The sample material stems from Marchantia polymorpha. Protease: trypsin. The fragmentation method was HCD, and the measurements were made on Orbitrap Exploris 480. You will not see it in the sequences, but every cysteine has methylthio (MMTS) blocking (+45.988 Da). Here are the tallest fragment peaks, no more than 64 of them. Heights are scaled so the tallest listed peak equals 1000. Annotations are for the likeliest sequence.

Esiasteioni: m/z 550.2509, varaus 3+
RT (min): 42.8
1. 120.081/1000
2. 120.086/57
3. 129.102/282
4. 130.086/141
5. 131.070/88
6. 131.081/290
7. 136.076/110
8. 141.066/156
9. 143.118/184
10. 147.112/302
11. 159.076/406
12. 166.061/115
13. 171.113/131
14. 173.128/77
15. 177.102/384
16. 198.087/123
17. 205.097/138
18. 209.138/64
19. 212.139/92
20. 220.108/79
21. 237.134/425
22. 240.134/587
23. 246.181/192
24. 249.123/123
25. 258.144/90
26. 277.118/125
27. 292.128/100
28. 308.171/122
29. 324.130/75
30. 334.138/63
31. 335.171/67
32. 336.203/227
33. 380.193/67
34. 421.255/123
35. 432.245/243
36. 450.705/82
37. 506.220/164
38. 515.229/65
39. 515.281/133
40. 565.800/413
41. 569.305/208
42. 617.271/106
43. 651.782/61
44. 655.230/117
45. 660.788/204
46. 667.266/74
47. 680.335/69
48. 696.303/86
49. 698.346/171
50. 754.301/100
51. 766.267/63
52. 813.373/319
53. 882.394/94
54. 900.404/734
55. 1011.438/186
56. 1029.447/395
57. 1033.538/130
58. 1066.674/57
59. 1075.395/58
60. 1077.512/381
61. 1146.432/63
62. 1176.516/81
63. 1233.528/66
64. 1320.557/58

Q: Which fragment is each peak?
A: 147.11 (y1 +K), 246.18 (y2 +V), 432.25 (y4 +GE), 569.31 (y5 +H), 698.35 (y6 +E), 813.37 (y7 +N[Deamidated]), 900.40 (y8 +S), 450.71 (y8^2), 1029.45 (y9 +E), 515.23 (y9^2), 1176.52 (y10 +F), 1233.53 (y11 +G), 617.27 (y11^2), 1320.56 (y12 +S), 660.79 (y12^2), 696.30 (y13^2 +A), 159.08 (b2 +GT), 258.14 (b3 +V), 129.10 (y1-H2O), 130.09 (y1-NH3), 680.34 (y6-H2O), 882.39 (y8-H2O), 1011.44 (y9-H2O), 506.22 (y9-H2O^2), 651.78 (y12-H2O^2), 141.07 (b2-H2O), 240.13 (b3-H2O), 131.08 (a2), 143.12 (VA-CO internal), 171.11 (VA internal), 177.10 (GF-CO internal), 205.10 (GF internal), 249.12 (FE-CO internal), 277.12 (FE internal), 292.13 (SGF internal), 324.13 (EHG internal), 334.14 (GFE internal), 120.08 (imm(F))

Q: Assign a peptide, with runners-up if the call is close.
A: GTVASGFESN[Deamidated]EHGEVK (high)

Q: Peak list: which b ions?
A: b2 and b3.

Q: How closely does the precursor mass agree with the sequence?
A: That is an error of -4.1 ppm, since the calculated m/z is 550.2532.

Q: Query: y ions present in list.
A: y1, y2, y4, y5, y6, y7, y8, y9, y10, y11, y12 and y13.

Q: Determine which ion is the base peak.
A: m/z 120.081 represents imm(F), namely the immonium ion of phenylalanine.